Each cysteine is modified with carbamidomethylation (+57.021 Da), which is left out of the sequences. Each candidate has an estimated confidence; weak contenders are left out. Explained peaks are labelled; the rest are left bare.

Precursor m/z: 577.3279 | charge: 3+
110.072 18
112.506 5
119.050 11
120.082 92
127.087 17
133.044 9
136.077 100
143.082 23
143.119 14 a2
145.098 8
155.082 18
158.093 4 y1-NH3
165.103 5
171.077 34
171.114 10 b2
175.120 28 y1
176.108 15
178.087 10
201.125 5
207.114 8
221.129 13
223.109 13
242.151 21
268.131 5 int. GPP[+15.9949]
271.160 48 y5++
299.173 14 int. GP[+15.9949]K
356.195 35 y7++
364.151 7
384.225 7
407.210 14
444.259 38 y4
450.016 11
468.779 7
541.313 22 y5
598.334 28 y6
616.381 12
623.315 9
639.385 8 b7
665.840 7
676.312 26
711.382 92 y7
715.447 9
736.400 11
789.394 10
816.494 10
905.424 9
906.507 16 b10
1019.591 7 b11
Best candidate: GLLGP[+15.9949]KGPP[+15.9949]GIP[+15.9949]GPP[+15.9949]GVR (less likely)
Measured neutral mass: 1728.962 Da

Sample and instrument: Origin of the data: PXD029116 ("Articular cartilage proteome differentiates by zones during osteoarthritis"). Biological source: Homo sapiens. The sample: material: articular cartilage; extract: deep zone. Digestion of the proteins employed trypsin. These spectra were measured on Q Exactive.